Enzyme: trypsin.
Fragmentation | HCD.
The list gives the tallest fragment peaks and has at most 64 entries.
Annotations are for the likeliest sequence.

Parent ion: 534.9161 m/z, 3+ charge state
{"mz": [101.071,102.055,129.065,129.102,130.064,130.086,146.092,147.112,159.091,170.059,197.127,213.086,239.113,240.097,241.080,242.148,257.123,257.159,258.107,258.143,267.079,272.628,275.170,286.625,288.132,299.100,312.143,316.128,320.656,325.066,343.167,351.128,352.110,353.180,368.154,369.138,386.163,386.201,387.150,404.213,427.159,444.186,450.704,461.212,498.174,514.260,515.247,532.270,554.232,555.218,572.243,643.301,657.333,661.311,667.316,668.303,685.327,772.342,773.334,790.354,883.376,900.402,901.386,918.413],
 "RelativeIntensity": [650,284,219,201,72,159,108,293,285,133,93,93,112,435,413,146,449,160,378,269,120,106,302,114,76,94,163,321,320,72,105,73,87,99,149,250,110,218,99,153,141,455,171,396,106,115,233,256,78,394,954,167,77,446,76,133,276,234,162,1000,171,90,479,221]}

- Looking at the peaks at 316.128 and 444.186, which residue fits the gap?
  A gap of 128.058 fits glutamine (Q), residue mass 128.059.

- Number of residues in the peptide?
  12 residues.

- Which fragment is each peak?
  * 147.112 = y1
* 275.170 = y2
* 404.213 = y3
* 532.270 = y4
* 661.311 = y5
* 790.354 = y6
* 918.413 = y7
* 316.128 = b2
* 444.186 = b3
* 572.243 = b4
* 685.327 = b5
* 129.102 = y1-18
* 130.086 = y1-17
* 257.159 = y2-18
* 258.143 = y2-17
* 386.201 = y3-18
* 514.260 = y4-18
* 515.247 = y4-17
* 643.301 = y5-18
* 772.342 = y6-18
* 773.334 = y6-17
* 900.402 = y7-18
* 901.386 = y7-17
* 450.704 = y7-18^2+
* 427.159 = b3-17
* 554.232 = b4-18
* 555.218 = b4-17
* 667.316 = b5-18
* 668.303 = b5-17
* 288.132 = a2
* 657.333 = a5
* 240.097 = int. EQ-18
* 242.148 = int. QL
* 257.123 = int. QQ
* 258.107 = int. EQ
* 368.154 = int. EQQ-18
* 369.138 = int. QEE-18
* 386.163 = int. EQQ
* 387.150 = int. QEE
* 101.071 = Imm-Q
* 102.055 = Imm-E
* 159.091 = Imm-W

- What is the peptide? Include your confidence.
  WEQQLQEEQEQK
Certainty: 99%

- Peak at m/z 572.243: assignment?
  Ion b4 is the peak at m/z 572.243: the first 4 residues (WEQQ), charge 1+.

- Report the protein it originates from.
  LIM domain only protein 7 (LMO7, Q8WWI1), residues 1350 to 1361.

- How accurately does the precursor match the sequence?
  Expected m/z 534.9180; deviation -3.5 ppm.

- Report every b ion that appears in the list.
  b2, b3, b4 and b5.